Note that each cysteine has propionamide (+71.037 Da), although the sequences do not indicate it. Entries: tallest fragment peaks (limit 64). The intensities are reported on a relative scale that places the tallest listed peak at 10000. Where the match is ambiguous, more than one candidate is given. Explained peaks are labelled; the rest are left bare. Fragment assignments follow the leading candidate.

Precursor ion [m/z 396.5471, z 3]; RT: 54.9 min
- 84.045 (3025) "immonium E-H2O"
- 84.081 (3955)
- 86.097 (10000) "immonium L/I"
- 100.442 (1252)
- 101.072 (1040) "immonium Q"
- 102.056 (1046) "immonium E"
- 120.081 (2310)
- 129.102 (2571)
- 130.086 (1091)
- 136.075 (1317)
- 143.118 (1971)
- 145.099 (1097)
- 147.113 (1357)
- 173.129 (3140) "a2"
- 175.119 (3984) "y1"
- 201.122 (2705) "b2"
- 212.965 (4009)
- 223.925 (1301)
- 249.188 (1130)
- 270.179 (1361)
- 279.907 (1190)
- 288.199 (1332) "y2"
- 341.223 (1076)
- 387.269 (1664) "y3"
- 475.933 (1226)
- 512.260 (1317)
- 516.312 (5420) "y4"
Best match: SLEDQVEVLR [near certain]
Intensity explained: 53% | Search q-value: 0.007 | Source protein: Glucosidase 2 subunit beta (PRKCSH, Q28034) | Location: 167-176 | Organism: Bos taurus | Order not shown by the fragments: S1-L2, E3-V6

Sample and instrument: Sample from Bos taurus. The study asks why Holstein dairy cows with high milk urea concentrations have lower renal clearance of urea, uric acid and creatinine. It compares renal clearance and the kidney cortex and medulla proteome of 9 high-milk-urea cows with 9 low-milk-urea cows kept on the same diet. Sample details: strain: German Holstein; material: kidney cortex and medulla; medium: total mixed ration, 15% crude protein. Proteins were subjected to digestion with trypsin. MS/MS acquired on Q Exactive HF.